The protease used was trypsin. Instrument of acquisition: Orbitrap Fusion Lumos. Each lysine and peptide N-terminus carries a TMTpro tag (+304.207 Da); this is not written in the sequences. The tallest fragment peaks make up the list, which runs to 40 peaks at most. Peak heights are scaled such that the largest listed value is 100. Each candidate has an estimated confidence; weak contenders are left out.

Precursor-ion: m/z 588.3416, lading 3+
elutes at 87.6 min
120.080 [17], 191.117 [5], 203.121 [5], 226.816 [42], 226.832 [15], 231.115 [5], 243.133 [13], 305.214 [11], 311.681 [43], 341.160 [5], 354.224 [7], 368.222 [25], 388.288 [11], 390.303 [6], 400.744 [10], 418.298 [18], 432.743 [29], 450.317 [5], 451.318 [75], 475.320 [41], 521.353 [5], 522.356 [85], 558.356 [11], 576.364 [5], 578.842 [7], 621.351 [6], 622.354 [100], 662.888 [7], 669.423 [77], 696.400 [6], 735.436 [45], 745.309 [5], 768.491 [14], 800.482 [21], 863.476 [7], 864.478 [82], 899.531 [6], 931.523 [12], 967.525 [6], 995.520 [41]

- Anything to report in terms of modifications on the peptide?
  Yes, the peptide carries oxidation on M3.

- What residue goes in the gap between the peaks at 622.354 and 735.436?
  The gap equals 113.082 and corresponds to leucine or isoleucine (L/I), which has a residue mass of 113.084.

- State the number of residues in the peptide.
  It contains 10 residues.

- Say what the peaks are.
  451.318 y1, 522.356 y2, 669.423 y3, 768.491 y4, 899.531 y5, 418.298 b1, 475.320 b2, 622.354 b3, 735.436 b4, 864.478 b5, 995.520 b6, 558.356 b3-CH4SO, 800.482 b5-CH4SO, 931.523 b6-CH4SO, 390.303 a1, 967.525 a6, 203.121 int MV-CO, 231.115 int MV, 243.133 int LE, 120.080 Imm-F, 305.214 whole tag

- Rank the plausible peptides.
  1. LGM[+15.9949]LEMVFAK, probability 99%

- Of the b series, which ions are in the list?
  b1, b2, b3, b4, b5 and b6.

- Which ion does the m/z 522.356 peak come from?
  The peak at m/z 522.356 comes from y2, that is, the last 2 residues (AK), charge 1+.

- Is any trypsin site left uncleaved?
  No missed sites.

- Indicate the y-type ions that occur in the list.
  y1, y2, y3, y4 and y5.